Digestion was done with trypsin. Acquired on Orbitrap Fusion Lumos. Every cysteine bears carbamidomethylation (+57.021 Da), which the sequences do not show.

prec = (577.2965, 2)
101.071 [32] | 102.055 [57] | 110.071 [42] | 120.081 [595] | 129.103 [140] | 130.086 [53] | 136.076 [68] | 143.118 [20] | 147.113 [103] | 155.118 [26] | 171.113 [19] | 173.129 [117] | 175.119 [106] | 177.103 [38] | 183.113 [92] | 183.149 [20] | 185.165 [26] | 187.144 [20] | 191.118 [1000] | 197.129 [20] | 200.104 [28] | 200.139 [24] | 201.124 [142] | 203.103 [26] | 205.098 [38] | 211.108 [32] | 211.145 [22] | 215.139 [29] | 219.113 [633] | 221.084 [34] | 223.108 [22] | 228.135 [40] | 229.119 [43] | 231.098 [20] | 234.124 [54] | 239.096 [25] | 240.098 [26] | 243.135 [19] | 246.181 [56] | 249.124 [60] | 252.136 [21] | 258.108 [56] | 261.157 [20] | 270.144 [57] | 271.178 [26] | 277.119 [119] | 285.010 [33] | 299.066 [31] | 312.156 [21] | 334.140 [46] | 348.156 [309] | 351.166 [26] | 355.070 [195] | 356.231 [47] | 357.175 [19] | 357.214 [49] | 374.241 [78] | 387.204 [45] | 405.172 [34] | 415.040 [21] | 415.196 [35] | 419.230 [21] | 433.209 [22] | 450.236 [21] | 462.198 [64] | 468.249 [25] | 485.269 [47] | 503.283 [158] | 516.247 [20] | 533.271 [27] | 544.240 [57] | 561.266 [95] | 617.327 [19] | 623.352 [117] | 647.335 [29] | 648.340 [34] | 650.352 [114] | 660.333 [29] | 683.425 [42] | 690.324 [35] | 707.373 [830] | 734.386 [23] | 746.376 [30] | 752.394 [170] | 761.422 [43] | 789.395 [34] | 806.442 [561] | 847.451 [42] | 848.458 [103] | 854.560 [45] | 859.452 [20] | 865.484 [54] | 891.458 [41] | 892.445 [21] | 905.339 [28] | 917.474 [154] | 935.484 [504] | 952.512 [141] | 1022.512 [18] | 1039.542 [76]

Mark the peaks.
ion	m/z
immonium Q	101.07
immonium E	102.06
immonium F	120.08
y1-18	129.10
y1-17	130.09
y1	147.11
internal GF-28	177.10
a2	191.12
internal QV-28	200.14
internal EV-28	201.12
internal GF	205.10
internal EV-18	211.11
b2	219.11
internal QV	228.14
internal EV	229.12
internal EQ-18	240.10
y2	246.18
internal FE-28	249.12
internal EQ	258.11
internal FE	277.12
internal GFE	334.14
b3	348.16
y3-18	356.23
internal EQV	357.18
y3-17	357.21
y3	374.24
internal FEVG	433.21
internal GFEQ	462.20
y8(2+)	468.25
y4-18	485.27
y4	503.28
y9-17(2+)	533.27
y5	650.35
y6	707.37
y7	806.44
y8-18	917.47
y8	935.48

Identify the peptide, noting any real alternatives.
{"AFEVGFEQVK": 0.99}

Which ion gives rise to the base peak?
The m/z 191.118 peak is a2, meaning the first 2 residues (AF), charge 1+, minus CO.

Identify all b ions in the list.
b2 and b3.